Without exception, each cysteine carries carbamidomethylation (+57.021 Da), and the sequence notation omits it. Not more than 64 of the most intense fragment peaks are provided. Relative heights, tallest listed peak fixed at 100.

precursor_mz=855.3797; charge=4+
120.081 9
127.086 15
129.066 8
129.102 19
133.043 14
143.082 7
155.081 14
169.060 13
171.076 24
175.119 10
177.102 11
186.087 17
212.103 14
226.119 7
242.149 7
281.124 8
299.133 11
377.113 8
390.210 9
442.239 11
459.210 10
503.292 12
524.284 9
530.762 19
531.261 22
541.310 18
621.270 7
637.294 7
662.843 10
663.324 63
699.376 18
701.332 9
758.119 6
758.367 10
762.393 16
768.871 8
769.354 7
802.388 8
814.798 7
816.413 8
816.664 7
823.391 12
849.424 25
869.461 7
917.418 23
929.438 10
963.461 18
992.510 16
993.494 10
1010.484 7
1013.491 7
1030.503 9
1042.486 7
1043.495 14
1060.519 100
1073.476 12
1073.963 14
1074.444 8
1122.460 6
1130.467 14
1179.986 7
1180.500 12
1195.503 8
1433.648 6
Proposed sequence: ANKQVCTDINECETGQHNCVPNSVCINTR
Probability correct: 99%
Chemical formula: C134H220N46O51S4; Calculated monoisotopic mass: 3417.4918 Da; Precursor mass error: -0.6 ppm; Intensity explained: 62%; Backbone bonds with an ion: 18 of 28; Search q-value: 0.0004; Protein match: Cartilage oligomeric matrix protein (COMP, P49747); Residues: 173-201; Precursor neutral mass: 3417.490 Da; Residues the ladder does not order: A1-N2, K3-Q4, N10-E11, C12-H17, N18-C19, N27-T28
Peak assignments: 1060.52 y9, 663.32 y5, 849.42 y7, 917.42 b8, 531.26 y9 2+ M+1, 530.76 y9 2+, 541.31 b5, 963.46 y8, 186.09 b2, 762.39 y6, 212.10 int PN, 1130.47 b19 2+, 1043.50 y9-NH3, 133.04 immonium C(cam), 169.06 b2-NH3, 1073.48 y18 2+, 503.29 y4, 299.13 int PNS, 442.24 b4, 175.12 y1, 459.21 b8 2+, 390.21 y3, 1030.50 b9, 701.33 b6, 524.28 b5-NH3, 377.11 int CTD, 281.12 int PNS-H2O, 802.39 b7, 637.29 b11 2+, 1179.99 b20 2+, 1433.65 y12

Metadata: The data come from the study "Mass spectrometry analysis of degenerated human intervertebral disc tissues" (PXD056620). In terms of species, the sample is from Homo sapiens. Experimental condition: material: intervertebral disc; clinical group: degenerative disc disease. The proteins had been digested by trypsin. The peptide ions were fragmented by HCD; the mass spectrometer was Q Exactive HF.